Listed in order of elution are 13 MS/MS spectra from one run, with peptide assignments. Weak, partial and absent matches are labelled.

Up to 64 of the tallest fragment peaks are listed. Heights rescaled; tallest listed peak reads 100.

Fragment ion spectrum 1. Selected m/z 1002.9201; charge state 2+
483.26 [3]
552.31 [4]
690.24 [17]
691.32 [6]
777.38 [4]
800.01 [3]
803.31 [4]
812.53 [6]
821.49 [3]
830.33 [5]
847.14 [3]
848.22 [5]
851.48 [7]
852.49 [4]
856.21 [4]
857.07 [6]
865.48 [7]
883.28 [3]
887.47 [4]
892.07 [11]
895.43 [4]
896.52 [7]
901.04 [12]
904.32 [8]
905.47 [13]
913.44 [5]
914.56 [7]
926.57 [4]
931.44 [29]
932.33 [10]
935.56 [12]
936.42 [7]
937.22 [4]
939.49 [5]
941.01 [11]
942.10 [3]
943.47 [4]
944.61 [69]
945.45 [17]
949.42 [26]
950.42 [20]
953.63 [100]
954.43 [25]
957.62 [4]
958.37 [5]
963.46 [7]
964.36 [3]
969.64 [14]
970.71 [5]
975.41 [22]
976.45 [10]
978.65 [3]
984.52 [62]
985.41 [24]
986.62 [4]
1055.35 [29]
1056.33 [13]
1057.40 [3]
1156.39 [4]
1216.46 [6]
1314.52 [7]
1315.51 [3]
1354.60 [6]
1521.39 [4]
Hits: {"KPASVS(ph)PTTPTS(ph)PTEGEAS selected as M+1": "more likely than not, 70%", "KPASVS(ph)PTTPT(ph)SPTEGEAS selected as M+1": "less likely, 20%"}
The doubt is over which residue is modified.
Ion assignments (top candidate):
690.24 y7
857.07 y8
958.37 y9
1055.35 y10
1156.39 y11
1354.60 y13
1521.39 y14
483.26 b5
848.22 b8
949.42 b9
1314.52 b12
552.31 b6-H3PO4
830.33 b8-H2O
851.48 b9-H3PO4
931.44 b9-H2O
1216.46 b12-H3PO4
865.48 b17-H3PO4(2+)
901.04 b18-H3PO4(2+)
953.63 precursor-H3PO4(2+)
691.32 y7 M+1
852.49 b9-H3PO4 M+1
932.33 b9-H2O M+1
950.42 b9 M+1
1056.33 y10 M+1
1315.51 b12 M+1

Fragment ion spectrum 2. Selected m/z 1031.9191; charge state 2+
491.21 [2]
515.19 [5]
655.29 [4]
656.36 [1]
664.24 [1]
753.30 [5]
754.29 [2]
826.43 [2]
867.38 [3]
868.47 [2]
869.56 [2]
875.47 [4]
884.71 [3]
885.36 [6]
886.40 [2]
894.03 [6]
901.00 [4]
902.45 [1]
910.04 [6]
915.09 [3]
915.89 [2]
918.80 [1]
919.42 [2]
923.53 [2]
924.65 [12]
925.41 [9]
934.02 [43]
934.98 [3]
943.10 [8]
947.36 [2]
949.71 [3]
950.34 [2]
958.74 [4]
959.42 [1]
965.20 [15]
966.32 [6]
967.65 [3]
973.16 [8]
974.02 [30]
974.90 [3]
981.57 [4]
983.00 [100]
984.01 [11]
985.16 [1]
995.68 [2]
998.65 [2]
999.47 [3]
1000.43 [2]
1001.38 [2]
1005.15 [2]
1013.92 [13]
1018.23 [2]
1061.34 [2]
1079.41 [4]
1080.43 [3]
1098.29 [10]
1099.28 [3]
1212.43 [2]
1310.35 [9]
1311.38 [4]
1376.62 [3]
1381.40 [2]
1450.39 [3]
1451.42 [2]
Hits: {"KSHS(ph)S(ph)PSLNPDAS(ph)PVTAK": "more likely than not, 75%", "KS(ph)HSS(ph)PSLNPDAS(ph)PVTAK": "less likely, 10%", "something else": "less likely, 15%"}
The doubt is over which residue is modified.
Ion assignments (top candidate):
515.19 y5
753.30 y7
965.20 y9
1079.41 y10
1376.62 y13
924.65 y16(2+)
1098.29 b9
1310.35 b11
1381.40 b12
655.29 y7-H3PO4
867.38 y9-H3PO4
947.36 y9-H2O
1212.43 b11-H3PO4
1450.39 b13-H3PO4
983.00 precursor-H3PO4(2+)
656.36 y7-H3PO4 M+1
754.29 y7 M+1
868.47 y9-H3PO4 M+1
1080.43 y10 M+1
1099.28 b9 M+1
1311.38 b11 M+1
1451.42 b13-H3PO4 M+1

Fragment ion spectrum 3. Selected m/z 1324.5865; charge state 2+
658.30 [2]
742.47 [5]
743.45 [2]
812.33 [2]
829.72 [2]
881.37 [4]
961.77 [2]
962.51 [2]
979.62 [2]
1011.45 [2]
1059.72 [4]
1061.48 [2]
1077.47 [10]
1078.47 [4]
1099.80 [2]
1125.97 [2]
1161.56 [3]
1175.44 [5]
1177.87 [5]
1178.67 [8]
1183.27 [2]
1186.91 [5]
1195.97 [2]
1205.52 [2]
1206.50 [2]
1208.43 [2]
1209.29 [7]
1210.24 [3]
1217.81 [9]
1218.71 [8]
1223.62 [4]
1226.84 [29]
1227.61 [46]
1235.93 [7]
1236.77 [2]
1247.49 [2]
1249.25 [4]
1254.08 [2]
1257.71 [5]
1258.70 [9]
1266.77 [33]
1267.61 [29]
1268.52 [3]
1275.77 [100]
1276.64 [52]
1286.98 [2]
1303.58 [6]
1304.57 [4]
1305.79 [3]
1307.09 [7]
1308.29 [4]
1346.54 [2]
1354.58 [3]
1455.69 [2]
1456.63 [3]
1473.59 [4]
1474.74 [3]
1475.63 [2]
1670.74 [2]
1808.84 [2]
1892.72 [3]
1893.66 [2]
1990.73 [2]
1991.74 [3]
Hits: unknown

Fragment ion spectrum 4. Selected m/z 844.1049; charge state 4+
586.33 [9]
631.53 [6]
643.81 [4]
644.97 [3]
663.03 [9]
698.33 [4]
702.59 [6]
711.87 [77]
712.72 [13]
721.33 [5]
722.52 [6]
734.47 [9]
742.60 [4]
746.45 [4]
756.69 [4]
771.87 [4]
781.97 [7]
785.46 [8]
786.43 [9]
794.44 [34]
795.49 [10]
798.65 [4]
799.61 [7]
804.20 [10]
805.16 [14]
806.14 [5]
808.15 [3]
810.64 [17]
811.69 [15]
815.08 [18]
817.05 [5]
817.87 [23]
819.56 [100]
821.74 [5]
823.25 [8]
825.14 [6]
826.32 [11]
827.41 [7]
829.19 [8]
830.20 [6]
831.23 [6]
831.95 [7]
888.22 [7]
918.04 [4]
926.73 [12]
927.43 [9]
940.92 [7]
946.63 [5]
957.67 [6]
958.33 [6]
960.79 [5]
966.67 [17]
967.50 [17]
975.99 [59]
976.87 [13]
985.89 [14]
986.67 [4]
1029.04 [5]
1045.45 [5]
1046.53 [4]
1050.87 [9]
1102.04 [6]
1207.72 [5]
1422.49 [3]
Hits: {"SSTEARPGTSTAGT(ph)PDGPEAPPGPDAS(ph)PDASFGK selected as M+1": "less likely, 30%", "SSTEARPGTS(ph)TAGTPDGPEAPPGPDAS(ph)PDASFGK selected as M+1": "less likely, 25%", "SSTEARPGTST(ph)AGTPDGPEAPPGPDAS(ph)PDASFGK selected as M+1": "less likely, 10%", "SSTEARPGT(ph)STAGTPDGPEAPPGPDAS(ph)PDASFGK selected as M+1": "less likely, 10%", "something else": "less likely, 25%"}
The doubt is over which residue is modified.
Ion assignments (top candidate):
721.33 y7
888.22 y8
586.33 y11(2+)
1422.49 y14
711.87 y14(2+)
786.43 b8
975.99 b20(2+)
1207.72 b25(2+)
698.33 y15-H3PO4(2+)
985.89 y20-H2O(2+)
643.81 b14-H3PO4(2+)
819.56 precursor-H3PO4(4+)

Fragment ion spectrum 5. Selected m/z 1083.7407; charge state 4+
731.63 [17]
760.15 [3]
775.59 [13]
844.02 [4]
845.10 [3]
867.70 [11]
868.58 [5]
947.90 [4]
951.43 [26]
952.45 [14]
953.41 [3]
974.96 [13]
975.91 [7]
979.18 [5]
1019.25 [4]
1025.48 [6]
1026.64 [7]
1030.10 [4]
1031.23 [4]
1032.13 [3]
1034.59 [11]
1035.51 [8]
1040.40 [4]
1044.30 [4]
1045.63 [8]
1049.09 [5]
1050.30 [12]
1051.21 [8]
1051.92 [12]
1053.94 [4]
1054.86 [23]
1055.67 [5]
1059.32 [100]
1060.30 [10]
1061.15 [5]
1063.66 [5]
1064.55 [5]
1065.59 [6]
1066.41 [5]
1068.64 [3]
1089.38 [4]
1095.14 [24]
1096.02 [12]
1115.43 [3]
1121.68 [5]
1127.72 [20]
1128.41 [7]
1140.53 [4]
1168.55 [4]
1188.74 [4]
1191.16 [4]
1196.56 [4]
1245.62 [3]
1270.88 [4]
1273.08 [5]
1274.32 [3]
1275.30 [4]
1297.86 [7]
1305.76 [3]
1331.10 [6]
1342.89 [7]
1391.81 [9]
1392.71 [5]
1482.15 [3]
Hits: {"KDVPLGPEDPKEEDGSFDYSDEDNKPLQGSQTS(ph)LDGTIK selected as M+1": "less likely, 15%", "KDVPLGPEDPKEEDGSFDYS(ph)DEDNKPLQGSQTSLDGTIK selected as M+1": "less likely, 10%", "KDVPLGPEDPKEEDGSFDYSDEDNKPLQGS(ph)QTSLDGTIK selected as M+1": "less likely, 5%", "KDVPLGPEDPKEEDGSFDYSDEDNKPLQGSQTSLDGT(ph)IK selected as M+1": "less likely, 5%", "something else": "more likely than not, 65%"}
The doubt is over which residue is modified.
Ion assignments (top candidate):
1063.66 y19(2+)
1188.74 y21(2+)
1391.81 y25(2+)
1127.72 y30(3+)
951.43 b9
1305.76 b12
775.59 b14(2+)
1168.55 y11-H2O
1059.32 precursor-H3PO4(4+)
952.45 b9 M+1

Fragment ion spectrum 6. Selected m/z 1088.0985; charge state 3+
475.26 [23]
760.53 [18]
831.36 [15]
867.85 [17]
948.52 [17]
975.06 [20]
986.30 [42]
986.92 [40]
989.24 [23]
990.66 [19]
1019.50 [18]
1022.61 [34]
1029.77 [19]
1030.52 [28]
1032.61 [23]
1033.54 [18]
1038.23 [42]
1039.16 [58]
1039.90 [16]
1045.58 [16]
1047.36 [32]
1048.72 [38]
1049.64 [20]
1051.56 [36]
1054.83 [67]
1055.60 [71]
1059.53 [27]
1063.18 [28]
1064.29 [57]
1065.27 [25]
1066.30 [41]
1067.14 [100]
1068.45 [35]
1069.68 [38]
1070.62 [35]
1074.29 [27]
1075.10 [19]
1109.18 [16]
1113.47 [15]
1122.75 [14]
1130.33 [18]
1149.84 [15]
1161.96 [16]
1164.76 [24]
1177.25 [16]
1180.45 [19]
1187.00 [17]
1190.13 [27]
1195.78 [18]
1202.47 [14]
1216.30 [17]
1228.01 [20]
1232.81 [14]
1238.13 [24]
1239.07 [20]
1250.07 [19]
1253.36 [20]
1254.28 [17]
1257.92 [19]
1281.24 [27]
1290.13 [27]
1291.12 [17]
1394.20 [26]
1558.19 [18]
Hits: {"EGTQQASEGYFS(ph)QSQEEEFAQSEEPC(cam)AK selected as M+1": "about even, 40%", "EGTQQASEGYFSQS(ph)QEEEFAQSEEPC(cam)AK selected as M+1": "less likely, 30%", "EGTQQAS(ph)EGYFSQSQEEEFAQSEEPC(cam)AK selected as M+1": "less likely, 5%", "something else": "less likely, 25%"}
The doubt is over which residue is modified.
Ion assignments (top candidate):
475.26 y4
948.52 y8
1019.50 y9
1032.61 y17(2+)
831.36 b8
1051.56 b10
1048.72 b18(2+)
1394.20 b24(2+)
1180.45 b11-H2O
975.06 b17-H2O(2+)
1216.30 y20(2+) or b22-H3PO4(2+)
1055.60 precursor-H3PO4(3+)

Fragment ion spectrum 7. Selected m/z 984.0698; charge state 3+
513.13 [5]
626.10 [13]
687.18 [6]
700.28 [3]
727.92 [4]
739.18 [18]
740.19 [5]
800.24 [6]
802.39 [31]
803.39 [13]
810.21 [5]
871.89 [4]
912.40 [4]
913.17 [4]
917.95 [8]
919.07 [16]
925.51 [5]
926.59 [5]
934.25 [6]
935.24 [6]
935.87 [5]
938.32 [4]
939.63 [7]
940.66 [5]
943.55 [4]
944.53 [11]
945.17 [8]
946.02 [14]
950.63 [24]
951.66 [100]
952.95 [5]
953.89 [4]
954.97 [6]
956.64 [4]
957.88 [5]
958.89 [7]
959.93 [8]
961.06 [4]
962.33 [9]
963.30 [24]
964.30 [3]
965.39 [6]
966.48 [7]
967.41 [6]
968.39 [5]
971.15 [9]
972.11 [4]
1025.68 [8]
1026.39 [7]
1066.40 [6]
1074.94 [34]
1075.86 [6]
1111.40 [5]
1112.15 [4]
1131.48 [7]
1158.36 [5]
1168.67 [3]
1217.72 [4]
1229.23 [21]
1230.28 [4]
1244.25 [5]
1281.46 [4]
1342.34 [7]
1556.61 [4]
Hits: {"VPPGIGPAIPEEDTVES(ph)AS(ph)DES(ph)LGESK": "less likely, 25%", "VPPGIGPAIPEEDTVES(ph)AS(ph)DESLGES(ph)K": "less likely, 20%", "VPPGIGPAIPEEDT(ph)VESAS(ph)DES(ph)LGESK": "less likely, 10%", "VPPGIGPAIPEEDT(ph)VESAS(ph)DESLGES(ph)K": "less likely, 10%", "something else": "less likely, 35%"}
The doubt is over which residue is modified.
Ion assignments (top candidate):
700.28 y6
944.53 y8
1111.40 y9
1074.94 y18(2+)
1131.48 y19(2+)
1244.25 y22(2+)
802.39 b9
626.10 y11-H3PO4(2+)
954.97 b19-H3PO4(2+)
951.66 precursor-H3PO4(3+)
803.39 b9 M+1

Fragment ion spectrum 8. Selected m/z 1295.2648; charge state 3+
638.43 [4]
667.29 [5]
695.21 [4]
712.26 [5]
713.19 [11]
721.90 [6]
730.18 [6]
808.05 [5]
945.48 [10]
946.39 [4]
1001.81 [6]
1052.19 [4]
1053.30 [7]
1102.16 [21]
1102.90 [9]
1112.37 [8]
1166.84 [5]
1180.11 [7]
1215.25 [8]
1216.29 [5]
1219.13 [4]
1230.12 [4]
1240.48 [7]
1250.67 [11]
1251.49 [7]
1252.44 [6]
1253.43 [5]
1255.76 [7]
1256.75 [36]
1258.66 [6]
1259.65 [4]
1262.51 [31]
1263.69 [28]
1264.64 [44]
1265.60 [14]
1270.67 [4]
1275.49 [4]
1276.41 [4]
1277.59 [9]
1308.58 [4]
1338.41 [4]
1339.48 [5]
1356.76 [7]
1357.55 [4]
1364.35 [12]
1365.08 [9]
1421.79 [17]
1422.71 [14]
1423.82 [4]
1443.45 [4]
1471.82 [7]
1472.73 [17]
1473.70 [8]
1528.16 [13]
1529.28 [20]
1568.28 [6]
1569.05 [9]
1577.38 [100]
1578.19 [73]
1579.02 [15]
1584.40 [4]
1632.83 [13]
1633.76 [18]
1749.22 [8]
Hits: {"QEESQQPLTDLSPAGVTVLGAFGDS(ph)PTPTPDHEEPR selected as M+1": "about even, 55%", "QEESQQPLTDLSPAGVTVLGAFGDSPTPT(ph)PDHEEPR selected as M+1": "less likely, 20%", "QEESQQPLTDLSPAGVTVLGAFGDSPT(ph)PTPDHEEPR selected as M+1": "less likely, 15%"}
The doubt is over which residue is modified.
Ion assignments (top candidate):
667.29 y5
1275.49 y11
638.43 y11(2+)
721.90 y12(2+)
808.05 y14(2+)
945.48 y17(2+)
1102.16 y20(2+)
1180.11 y22(2+)
1364.35 y26(2+)
1421.79 y27(2+)
1577.38 y30(2+)
1749.22 y33(2+)
1356.76 b12
1102.90 y21-H3PO4(2+)
1166.84 y23-H3PO4(2+)
1215.25 y24-H3PO4(2+)
712.26 b6-H2O
713.19 b6-NH3
1262.51 precursor-H3PO4(3+)

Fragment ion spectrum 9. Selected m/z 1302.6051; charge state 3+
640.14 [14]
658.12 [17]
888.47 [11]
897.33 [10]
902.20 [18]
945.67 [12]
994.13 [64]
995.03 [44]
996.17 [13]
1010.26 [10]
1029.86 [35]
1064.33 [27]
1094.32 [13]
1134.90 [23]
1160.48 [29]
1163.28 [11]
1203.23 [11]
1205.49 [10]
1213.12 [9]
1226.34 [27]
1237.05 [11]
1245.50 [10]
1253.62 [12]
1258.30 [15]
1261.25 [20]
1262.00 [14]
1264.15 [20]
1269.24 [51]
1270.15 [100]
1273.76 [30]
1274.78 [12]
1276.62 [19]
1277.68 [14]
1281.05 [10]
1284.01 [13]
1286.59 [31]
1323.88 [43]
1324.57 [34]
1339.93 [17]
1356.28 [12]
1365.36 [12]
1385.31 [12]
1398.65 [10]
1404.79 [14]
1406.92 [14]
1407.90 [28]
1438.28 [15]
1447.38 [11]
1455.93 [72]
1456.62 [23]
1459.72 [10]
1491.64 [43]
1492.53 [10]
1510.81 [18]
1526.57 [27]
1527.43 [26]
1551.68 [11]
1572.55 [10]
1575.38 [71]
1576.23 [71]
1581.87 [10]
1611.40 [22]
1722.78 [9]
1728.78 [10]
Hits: {"SDS(ph)DEAAPAAPS(ph)PPPSPLAPSPSTNPLVDVELESFKK selected as M+1": "about even, 45%", "S(ph)DSDEAAPAAPS(ph)PPPSPLAPSPSTNPLVDVELESFKK selected as M+1": "about even, 40%", "something else": "less likely, 15%"}
The doubt is over which residue is modified.
Ion assignments (top candidate):
902.20 y16(2+)
945.67 y17(2+)
994.13 y18(2+)
1029.86 y19(2+)
1323.88 y25(2+)
1455.93 y27(2+)
1491.64 y28(2+)
1575.38 y30(2+)
658.12 b7-H3PO4
897.33 b10-H3PO4
1134.90 y21(2+) or b23-H2O(2+)
1406.92 y27-H3PO4(2+) or y26(2+)
1526.57 y30-H3PO4(2+) or y29(2+)
1269.24 precursor-H3PO4(3+)

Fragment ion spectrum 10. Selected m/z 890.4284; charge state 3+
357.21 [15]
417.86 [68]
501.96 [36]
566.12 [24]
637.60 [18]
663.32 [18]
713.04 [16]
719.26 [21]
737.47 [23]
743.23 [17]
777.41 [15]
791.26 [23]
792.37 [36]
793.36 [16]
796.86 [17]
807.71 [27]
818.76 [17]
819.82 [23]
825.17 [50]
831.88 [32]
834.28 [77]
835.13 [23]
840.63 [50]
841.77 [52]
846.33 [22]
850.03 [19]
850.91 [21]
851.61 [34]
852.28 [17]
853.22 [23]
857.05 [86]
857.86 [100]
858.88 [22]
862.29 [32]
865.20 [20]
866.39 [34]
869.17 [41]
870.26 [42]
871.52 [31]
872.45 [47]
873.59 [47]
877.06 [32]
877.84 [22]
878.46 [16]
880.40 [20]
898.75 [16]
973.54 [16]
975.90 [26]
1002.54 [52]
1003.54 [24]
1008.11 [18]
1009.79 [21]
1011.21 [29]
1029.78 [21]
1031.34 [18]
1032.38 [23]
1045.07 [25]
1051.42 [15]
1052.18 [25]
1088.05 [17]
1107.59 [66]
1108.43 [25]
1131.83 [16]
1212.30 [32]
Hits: {"SS(ph)SLPGTAC(cam)LEQLLEPAPPPAEPAR selected as M+1": "about even, 40%", "S(ph)SSLPGTAC(cam)LEQLLEPAPPPAEPAR selected as M+1": "less likely, 30%", "SSS(ph)LPGTAC(cam)LEQLLEPAPPPAEPAR selected as M+1": "less likely, 15%", "something else": "less likely, 15%"}
The doubt is over which residue is modified.
Ion assignments (top candidate):
737.47 y7
417.86 y8(2+)
1002.54 y10
501.96 y10(2+)
1107.59 y21(2+)
713.04 b13(2+)
1212.30 b23(2+)
357.21 b4-H3PO4
873.59 b16-H2O(2+)
869.17 b17-H3PO4(2+)
834.28 y8 or b15(2+)
857.86 precursor-H3PO4(3+)
1003.54 y10 M+1

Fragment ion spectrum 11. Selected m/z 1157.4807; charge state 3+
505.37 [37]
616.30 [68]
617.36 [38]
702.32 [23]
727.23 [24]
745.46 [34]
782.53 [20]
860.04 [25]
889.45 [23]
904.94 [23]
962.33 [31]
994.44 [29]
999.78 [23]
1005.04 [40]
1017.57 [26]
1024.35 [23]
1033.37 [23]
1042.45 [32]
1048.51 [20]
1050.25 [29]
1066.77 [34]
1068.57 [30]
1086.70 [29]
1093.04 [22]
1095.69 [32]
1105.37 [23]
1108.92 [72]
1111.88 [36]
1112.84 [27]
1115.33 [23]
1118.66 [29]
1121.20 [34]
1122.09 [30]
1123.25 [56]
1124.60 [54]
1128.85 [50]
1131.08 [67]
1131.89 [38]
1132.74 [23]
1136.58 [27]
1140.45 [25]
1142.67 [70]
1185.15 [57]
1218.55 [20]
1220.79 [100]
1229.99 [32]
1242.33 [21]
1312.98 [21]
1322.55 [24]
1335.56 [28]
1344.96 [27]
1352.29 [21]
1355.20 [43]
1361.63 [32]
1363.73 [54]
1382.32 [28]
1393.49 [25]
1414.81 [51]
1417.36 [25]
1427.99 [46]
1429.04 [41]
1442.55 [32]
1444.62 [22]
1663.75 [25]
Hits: {"DTVNN(deam)VDTSSSDFT(ph)MLQEMEEASLEPENEK": "less likely, 10%", "DTVN(deam)NVDTSSSDFT(ph)MLQEMEEASLEPENEK": "less likely, 10%", "DTVNNVDTSSSDFT(ph)MLQ(deam)EMEEASLEPENEK": "less likely, 10%", "DTVNNVDTSSS(ph)DFTMLQEMEEASLEPENEK selected as M+1": "less likely, 10%", "something else": "about even, 60%"}
Ion assignments (top candidate):
616.30 y5
745.46 y6
904.94 b16(2+)
1033.37 b18(2+)
1363.73 b24(2+)
727.23 y6-H2O
1218.55 b12-H2O
1024.35 b18-H2O(2+)
1050.25 b19-H3PO4(2+)
1427.99 b25(2+) or b26-H3PO4(2+)
1124.60 precursor-H3PO4(3+)

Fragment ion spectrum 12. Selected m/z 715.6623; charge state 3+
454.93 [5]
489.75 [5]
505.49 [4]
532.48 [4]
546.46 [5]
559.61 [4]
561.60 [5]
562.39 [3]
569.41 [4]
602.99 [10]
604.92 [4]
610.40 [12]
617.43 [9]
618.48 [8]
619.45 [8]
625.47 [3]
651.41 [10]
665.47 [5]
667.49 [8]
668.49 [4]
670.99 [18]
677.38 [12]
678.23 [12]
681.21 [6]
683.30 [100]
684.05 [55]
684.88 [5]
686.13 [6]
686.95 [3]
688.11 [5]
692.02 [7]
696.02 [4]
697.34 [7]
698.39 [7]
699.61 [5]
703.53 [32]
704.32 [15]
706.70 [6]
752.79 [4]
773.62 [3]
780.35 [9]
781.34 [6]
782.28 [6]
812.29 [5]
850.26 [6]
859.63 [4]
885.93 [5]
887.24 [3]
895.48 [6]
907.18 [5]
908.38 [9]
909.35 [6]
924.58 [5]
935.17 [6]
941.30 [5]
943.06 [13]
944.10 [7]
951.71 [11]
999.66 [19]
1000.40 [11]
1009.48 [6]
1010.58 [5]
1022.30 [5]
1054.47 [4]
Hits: {"ELALSS(ph)PEDLTQDFEELK selected as M+1": "about even, 50%", "ELALS(ph)SPEDLTQDFEELK selected as M+1": "about even, 40%"}
The doubt is over which residue is modified.
Ion assignments (top candidate):
665.47 y5
780.35 y6
908.38 y7
1009.48 y8
684.05 y11(2+)
951.71 y16(2+)
681.21 b6
1022.30 b9
999.66 b17(2+)
781.34 y6 M+1
909.35 y7 M+1
1010.58 y8 M+1

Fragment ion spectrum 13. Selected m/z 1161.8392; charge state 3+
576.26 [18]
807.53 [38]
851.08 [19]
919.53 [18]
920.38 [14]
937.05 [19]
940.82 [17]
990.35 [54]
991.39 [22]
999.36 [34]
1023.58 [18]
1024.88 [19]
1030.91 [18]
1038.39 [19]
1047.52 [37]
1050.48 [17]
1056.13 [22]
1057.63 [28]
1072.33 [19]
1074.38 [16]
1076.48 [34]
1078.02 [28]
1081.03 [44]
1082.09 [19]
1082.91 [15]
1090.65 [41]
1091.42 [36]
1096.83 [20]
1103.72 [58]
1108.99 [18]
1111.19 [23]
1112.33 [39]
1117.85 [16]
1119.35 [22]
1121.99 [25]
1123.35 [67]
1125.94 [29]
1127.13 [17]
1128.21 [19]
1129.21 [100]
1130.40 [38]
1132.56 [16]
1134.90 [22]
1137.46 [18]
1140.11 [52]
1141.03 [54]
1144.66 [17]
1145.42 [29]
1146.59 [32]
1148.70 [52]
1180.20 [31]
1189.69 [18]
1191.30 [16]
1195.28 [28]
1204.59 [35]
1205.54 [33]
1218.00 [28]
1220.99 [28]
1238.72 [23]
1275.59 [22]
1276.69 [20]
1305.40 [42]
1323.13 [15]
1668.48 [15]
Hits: {"HLS(ph)NVS(ph)S(ph)TGSIDMVDSPQLATLADEVSASLAK": "less likely, 15%", "HLSNVS(ph)S(ph)T(ph)GSIDMVDSPQLATLADEVSASLAK": "less likely, 10%", "HLS(ph)NVS(ph)ST(ph)GSIDMVDSPQLATLADEVSASLAK": "less likely, 10%", "HLS(ph)NVSS(ph)T(ph)GSIDMVDSPQLATLADEVSASLAK": "less likely, 10%", "something else": "about even, 55%"}
The doubt is over which residue is modified.
Ion assignments (top candidate):
576.26 y6
919.53 y9
990.35 y10
1103.72 y11
1204.59 y12
1275.59 y13
807.53 y16(2+)
851.08 y17(2+)
1023.58 y20(2+)
1081.03 y21(2+)
1137.46 y22(2+)
1123.35 b9
1668.48 b14
1191.30 b21(2+)
1112.33 b10-H3PO4
1305.40 b11-H2O
999.36 b18-H3PO4(2+)
1056.13 b19-H3PO4(2+)
1238.72 b22-H2O(2+)
1129.21 precursor-H3PO4(3+)
991.39 y10 M+1
1205.54 y12 M+1
1276.69 y13 M+1

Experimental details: Sample organism: Mus musculus. Global hippocampal phosphoproteome profiling of the 5XFAD familial Alzheimer's disease mouse model versus wild-type mice across three ages (three, six and nine months) with equal numbers of males and females. These runs belong to the nine-month time point. Conditions of this sample: material: hippocampus; time: 9 months of age; extract: TiO2-enriched phosphopeptides. Protein cleavage by trypsin. Mass spectrometer LTQ Orbitrap Elite, fragmentation CID. Fragment m/z values are accurate only to about 0.5.